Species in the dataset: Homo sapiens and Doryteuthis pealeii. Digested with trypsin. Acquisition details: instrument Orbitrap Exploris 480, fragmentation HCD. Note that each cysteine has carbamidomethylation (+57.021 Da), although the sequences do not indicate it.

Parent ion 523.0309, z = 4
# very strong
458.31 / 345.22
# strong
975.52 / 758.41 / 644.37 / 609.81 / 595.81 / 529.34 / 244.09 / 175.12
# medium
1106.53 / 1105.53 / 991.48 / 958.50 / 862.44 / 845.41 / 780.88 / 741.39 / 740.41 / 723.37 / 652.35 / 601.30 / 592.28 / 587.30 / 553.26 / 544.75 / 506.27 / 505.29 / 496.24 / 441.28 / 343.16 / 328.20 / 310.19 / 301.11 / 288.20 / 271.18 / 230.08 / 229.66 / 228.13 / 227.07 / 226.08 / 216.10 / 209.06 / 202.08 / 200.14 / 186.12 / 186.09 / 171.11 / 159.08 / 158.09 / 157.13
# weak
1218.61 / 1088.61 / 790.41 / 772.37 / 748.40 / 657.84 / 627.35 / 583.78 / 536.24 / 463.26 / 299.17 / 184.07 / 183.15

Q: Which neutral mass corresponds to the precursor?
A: (m/z − 1.00728) × 4 = 2088.094 Da.

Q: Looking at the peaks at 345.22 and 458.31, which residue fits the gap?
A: Between the peaks lies a gap of 113.09, matching leucine or isoleucine (L/I), for which the residue mass is 113.08.

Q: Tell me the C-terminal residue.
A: Residue: arginine (R).

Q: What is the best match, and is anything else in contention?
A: DQGKYKEAANLLNDALGIR (99%)

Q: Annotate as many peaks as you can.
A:
158.09	y1-NH3
171.11	internal LG
175.12	y1
186.09	internal QG
186.12	internal GK
200.14	internal NL-CO
202.08	internal ND-CO
216.10	a2
226.08	b2-H2O
227.07	b2-NH3
228.13	internal NL
229.66	y4^2
230.08	internal ND
244.09	b2
271.18	y2-NH3
288.20	y2
299.17	internal ANL
301.11	b3
328.20	y3-NH3
343.16	internal LND
345.22	y3
441.28	y4-NH3
458.31	y4
496.24	b9^2
529.34	y5
544.75	b10-NH3^2
553.26	b10^2
609.81	b11^2
627.35	y6-NH3
644.37	y6
657.84	b12-NH3^2
723.37	b13^2
740.41	y7-H2O
741.39	y7-NH3
758.41	y7
772.37	b14-NH3^2
780.88	b14^2
991.48	b9
1105.53	b10
1106.53	b10+i
1218.61	b11

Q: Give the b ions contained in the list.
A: b2, b3, b9, b10, b11, b13 and b14.

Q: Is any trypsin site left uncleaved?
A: 2 found, after K4 and K6.